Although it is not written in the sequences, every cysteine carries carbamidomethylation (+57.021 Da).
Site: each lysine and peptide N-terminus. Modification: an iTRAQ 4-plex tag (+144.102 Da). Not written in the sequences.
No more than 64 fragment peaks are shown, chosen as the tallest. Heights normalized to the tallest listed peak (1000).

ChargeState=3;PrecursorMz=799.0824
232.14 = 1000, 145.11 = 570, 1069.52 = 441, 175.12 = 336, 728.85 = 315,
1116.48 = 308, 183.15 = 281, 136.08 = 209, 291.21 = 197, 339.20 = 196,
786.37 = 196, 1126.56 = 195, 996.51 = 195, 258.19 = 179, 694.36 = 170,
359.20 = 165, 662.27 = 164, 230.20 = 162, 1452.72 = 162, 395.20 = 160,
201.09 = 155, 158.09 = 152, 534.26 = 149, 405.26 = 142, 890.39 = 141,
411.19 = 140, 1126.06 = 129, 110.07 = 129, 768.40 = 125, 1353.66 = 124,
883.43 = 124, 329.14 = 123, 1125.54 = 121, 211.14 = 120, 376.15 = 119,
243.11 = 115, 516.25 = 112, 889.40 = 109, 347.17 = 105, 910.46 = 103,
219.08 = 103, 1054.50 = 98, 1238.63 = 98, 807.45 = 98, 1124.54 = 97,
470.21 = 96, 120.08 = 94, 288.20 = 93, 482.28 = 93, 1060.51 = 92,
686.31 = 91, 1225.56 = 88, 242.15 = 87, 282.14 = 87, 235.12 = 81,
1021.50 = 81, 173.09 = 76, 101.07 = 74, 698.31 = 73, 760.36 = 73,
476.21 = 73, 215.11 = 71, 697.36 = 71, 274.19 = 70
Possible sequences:
#1 LPLQLDDAIRPEVEGEEDGR [0.99]
Modified residues: only the fixed ones
Formula: C99[13C]3H167N28[15N]O37
Calculated mass: 2394.2149 Da
Explained intensity: 45%
Cleavages seen: 10 of 19
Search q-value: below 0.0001
Organism: Mus musculus
Measured neutral mass: 2394.225 Da
Order not shown by the fragments: P2-D6, A8-R10, P11-E12, V13-E14, G15-E16
Identified fragments: 101.07 is imm. Q, 145.11 is whole tag, 158.09 is y1-NH3, 175.12 is y1, 215.11 is y2-NH3, 230.20 is a1, 232.14 is y2, 258.19 is b1, 339.20 is internal-PLQ, 347.17 is y3, 476.21 is y4, 662.27 is y6, 728.85 is y13^2, 786.37 is y14^2, 890.39 is y8, 1060.51 is y19-H2O^2, 1069.52 is y19^2, 1116.48 is y10

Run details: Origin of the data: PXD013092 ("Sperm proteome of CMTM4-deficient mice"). Taxon: Mus musculus. Pooled sperm proteins reduced with DTT, alkylated with iodoacetamide, trypsin digested overnight, iTRAQ labelled; analysed on a Q Exactive. Conditions of this sample: material: sperm; itraq mix: Cmtm4 knockout and wild type. The protein sample was treated with trypsin for digestion. Measurements were performed with Q Exactive as the instrument.